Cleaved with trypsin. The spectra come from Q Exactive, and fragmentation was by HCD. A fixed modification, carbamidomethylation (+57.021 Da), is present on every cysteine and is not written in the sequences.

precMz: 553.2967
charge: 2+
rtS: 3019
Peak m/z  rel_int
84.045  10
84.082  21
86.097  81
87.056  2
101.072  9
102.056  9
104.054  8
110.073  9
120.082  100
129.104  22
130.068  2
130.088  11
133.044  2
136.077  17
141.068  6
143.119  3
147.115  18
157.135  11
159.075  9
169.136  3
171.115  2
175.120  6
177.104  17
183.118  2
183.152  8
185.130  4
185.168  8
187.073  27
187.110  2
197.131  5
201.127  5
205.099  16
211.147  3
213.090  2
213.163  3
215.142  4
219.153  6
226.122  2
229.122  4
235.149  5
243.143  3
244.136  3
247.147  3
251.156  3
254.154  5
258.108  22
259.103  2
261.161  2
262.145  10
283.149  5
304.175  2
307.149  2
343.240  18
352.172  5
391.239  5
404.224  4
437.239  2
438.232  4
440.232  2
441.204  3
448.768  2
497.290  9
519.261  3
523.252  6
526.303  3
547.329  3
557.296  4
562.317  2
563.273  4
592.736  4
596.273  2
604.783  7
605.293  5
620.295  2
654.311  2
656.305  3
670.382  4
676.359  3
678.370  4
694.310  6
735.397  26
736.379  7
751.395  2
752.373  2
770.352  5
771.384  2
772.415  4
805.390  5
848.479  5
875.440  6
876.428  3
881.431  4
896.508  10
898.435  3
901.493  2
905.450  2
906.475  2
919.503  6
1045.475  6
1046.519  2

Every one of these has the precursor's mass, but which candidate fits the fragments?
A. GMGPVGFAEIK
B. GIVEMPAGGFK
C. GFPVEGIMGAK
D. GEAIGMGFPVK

Option D, GEAIGMGFPVK.

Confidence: very strong, 99%
Marked peaks: {"84.045": "immonium E-H2O", "84.082": "immonium K-NH3", "86.097": "immonium L/I", "102.056": "immonium E", "104.054": "immonium M", "120.082": "immonium F", "129.104": "y1-H2O+", "130.088": "y1-NH3+", "143.119": "IG-CO internal", "147.115": "y1+", "157.135": "AI-CO internal", "159.075": "a2+", "169.136": "PV-CO internal", "171.115": "IG internal", "177.104": "GF-CO internal", "185.130": "AI internal", "187.073": "b2+", "197.131": "PV internal", "205.099": "GF internal", "258.108": "b3+", "343.240": "y3+", "547.329": "y5+", "678.370": "y6+", "735.397": "y7+", "848.479": "y8+", "919.503": "y9+"}